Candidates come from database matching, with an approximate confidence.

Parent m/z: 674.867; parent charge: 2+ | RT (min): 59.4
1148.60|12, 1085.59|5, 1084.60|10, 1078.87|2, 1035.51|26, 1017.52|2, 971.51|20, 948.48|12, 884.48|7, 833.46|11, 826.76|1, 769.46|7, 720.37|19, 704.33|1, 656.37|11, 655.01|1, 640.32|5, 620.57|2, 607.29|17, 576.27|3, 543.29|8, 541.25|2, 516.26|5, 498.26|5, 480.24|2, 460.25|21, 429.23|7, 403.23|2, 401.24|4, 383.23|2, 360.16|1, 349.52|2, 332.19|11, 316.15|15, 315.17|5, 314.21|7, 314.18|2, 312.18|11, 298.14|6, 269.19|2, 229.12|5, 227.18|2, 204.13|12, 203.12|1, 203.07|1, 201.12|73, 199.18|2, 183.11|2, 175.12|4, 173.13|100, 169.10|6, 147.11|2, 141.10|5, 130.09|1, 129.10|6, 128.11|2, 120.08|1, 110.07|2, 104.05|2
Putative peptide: SIISDLLM[Oxidation]GAQGK
Probability correct: 99%
Competing matches: none found
Mods: oxidation on M8
Elemental formula: C57H101N15O20S
Calculated monoisotopic mass: 1347.7068 Da
Intensity explained: 88%
Bond coverage: 11 of 12
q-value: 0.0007
Measured neutral mass: 1347.719 Da
Residues whose order the peaks leave open: S1-I2
Peak assignments:
1148.60|12 <y11>, 1085.59|5 <?>, 1084.60|10 <y11-CH4SO>, 1078.87|2 <?>, 1035.51|26 <y10>, 1017.52|2 <?>, 971.51|20 <y10-CH4SO>, 948.48|12 <y9>, 884.48|7 <y9-CH4SO>, 833.46|11 <y8>, 826.76|1 <?>, 769.46|7 <y8-CH4SO>, 720.37|19 <y7>, 704.33|1 <?>, 656.37|11 <y7-CH4SO>, 655.01|1 <?>, 640.32|5 <?>, 620.57|2 <?>, 607.29|17 <y6>, 576.27|3 <?>, 543.29|8 <y6-CH4SO>, 541.25|2 <?>, 516.26|5 <b5>, 498.26|5 <b5-H2O>, 480.24|2 <?>, 460.25|21 <y5>, 429.23|7 <int(IISD)>, 403.23|2 <y4>, 401.24|4 <b4>, 383.23|2 <b4-H2O>, 360.16|1 <?>, 349.52|2 <?>, 332.19|11 <y3>, 316.15|15 <int(ISD)>, 315.17|5 <y3-NH3>, 314.21|7 <b3>, 314.18|2 <?>, 312.18|11 <?>, 298.14|6 <int(ISD-H2O)>, 269.19|2 <?>, 229.12|5 <int(DL)>, 227.18|2 <int(II)>, 204.13|12 <y2>, 203.12|1 <?>, 203.07|1 <int(SD)>, 201.12|73 <b2>, 199.18|2 <int(II-CO)>, 183.11|2 <b2-H2O>, 175.12|4 <?>, 173.13|100 <a2>, 169.10|6 <?>, 147.11|2 <y1>, 141.10|5 <?>, 130.09|1 <y1-NH3>, 129.10|6 <y1-H2O>, 128.11|2 <?>, 120.08|1 <?>, 110.07|2 <?>, 104.05|2 <imm M>

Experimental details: The enzyme used for digestion was trypsin. The mass spectrometer used for acquisition was Q Exactive.